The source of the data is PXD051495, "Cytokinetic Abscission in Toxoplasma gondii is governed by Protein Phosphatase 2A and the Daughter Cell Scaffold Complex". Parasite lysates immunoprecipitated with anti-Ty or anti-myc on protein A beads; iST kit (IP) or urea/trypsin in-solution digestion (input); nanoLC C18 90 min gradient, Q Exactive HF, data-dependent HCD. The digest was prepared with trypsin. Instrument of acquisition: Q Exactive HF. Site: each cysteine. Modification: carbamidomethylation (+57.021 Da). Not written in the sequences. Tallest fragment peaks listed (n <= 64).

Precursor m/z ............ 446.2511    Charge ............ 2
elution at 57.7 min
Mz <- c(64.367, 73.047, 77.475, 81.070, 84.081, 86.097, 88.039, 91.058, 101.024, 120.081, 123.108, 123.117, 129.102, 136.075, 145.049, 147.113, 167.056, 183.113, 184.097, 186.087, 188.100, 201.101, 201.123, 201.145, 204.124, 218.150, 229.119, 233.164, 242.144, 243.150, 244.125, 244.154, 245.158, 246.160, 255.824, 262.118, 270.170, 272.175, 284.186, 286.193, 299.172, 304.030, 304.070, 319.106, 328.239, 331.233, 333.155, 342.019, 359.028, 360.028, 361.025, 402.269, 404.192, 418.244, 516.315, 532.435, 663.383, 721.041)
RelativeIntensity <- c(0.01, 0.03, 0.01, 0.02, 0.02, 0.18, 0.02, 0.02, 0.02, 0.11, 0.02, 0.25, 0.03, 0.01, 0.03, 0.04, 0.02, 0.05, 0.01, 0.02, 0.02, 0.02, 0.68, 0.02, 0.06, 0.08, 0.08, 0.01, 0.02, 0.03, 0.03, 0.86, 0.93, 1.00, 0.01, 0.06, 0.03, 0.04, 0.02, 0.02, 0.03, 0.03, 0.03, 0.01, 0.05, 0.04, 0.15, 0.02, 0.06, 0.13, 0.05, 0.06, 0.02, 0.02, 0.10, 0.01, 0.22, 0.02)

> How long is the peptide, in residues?
The peptide is 8 residues long.

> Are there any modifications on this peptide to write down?
No modifications to list.

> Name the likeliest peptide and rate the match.
1) DLFNAIAK (0.99)

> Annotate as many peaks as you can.
- 201.123: a(2)
- 663.383: y(6)
- 86.097: immonium L/I
- 333.155: int FNA
- 120.081: immonium F
- 516.315: y(5)
- 229.119: b(2)
- 218.150: y(2)
- 402.269: y(4)
- 331.233: y(3)
- 147.113: y(1)
- 129.102: y(1)-H2O
- 299.172: int NAI
- 88.039: a(1)
- 84.081: immonium K-NH3

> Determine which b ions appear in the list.
b2.

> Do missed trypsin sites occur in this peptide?
The peptide contains none.

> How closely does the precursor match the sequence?
The calculated m/z is 446.2504, so the error is +1.7 ppm.

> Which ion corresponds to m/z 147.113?
For m/z 147.113, the assignment is y(1): the last residue (K), charge 1+.